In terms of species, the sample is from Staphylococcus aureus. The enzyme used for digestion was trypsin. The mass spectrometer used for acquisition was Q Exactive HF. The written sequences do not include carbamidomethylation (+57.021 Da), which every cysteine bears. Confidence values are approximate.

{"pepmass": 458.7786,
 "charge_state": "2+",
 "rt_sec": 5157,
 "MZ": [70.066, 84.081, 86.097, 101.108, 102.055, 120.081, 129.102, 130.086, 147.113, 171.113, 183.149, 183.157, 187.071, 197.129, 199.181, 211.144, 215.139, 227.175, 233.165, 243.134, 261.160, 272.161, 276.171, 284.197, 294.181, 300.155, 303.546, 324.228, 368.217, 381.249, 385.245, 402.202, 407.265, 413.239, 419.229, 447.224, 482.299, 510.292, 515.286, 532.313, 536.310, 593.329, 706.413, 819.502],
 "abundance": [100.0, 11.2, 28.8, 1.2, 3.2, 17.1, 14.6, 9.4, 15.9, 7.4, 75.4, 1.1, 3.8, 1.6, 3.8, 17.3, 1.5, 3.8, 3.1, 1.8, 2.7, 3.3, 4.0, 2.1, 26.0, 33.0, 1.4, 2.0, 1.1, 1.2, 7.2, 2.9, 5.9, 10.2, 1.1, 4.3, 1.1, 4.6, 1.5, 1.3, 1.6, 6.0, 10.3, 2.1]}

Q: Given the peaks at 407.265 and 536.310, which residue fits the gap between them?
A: Here the gap is 129.045, a match for glutamate (E) with its residue mass of 129.043.

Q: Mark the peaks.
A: 147.113 y1 +K, 294.181 y2 +F, 407.265 y3 +I, 536.310 y4 +E, 593.329 y5 +G, 706.413 y6 +L, 819.502 y7 +I, 211.144 b2 +PI, 324.228 b3 +L, 381.249 b4 +G, 510.292 b5 +E, 129.102 y1-H2O, 130.086 y1-NH3, 276.171 y2-H2O, 183.149 a2, 482.299 a5, 171.113 internal-LG, 187.071 internal-GE, 199.181 internal-IL-CO, 215.139 internal-EI-CO, 227.175 internal-IL, 233.165 internal-IF-CO, 243.134 internal-EI, 261.160 internal-IF, 284.197 internal-ILG, 300.155 internal-LGE, 413.239 internal-ILGE, 447.224 internal-GEIF, 70.066 imm. P, 84.081 imm. K-NH3, 86.097 imm. L/I, 101.108 imm. K, 102.055 imm. E, 120.081 imm. F

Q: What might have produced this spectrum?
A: PILGEIFK
Match confidence: 0.99